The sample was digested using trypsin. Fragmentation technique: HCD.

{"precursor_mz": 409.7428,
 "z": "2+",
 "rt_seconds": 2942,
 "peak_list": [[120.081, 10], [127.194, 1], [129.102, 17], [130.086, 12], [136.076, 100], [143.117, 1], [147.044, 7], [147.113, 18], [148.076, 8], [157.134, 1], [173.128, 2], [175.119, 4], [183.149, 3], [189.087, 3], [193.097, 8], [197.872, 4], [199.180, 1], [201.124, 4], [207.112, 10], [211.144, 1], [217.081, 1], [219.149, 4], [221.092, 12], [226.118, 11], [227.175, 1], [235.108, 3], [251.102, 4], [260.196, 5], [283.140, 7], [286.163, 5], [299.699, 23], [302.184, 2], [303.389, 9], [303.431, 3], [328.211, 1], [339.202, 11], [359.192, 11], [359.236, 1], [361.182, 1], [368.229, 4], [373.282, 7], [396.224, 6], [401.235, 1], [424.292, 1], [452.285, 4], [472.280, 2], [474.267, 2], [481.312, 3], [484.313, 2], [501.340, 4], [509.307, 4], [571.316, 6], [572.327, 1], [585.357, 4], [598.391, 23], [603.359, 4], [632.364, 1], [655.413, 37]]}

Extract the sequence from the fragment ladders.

The precursor, m/z 409.7428 with charge state 2+, has neutral mass 817.471 Da.

y ladder, starting at 19.018 for water plus a proton, read from the C-terminus:
y1 147.113: +128.095 = K
y2 260.196: +113.083 = L/I
y3 373.282: +113.086 = L/I
y4 501.340: +128.058 = Q
y5 598.391: +97.051 = P
y6 655.413: +57.022 = G
Step from the last y ion to MH+: 163.07 = Y

YGPQILK is the matched peptide, and its calculated mass is 817.470 Da. The mass differences alone cannot distinguish L from I.

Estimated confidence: secure
Fragment assignments:
129.10: y1-H2O
130.09: y1-NH3
136.08: imm Y
147.11: y1
193.10: a2
199.18: internal IL-CO
221.09: b2
226.12: internal PQ
227.18: internal IL
260.20: y2
283.14: internal GPQ
299.70: y5²⁺
328.21: y6²⁺
339.20: internal PQI
373.28: y3
396.22: internal GPQI
452.29: internal PQIL
484.31: y4-NH3
501.34: y4
598.39: y5
655.41: y6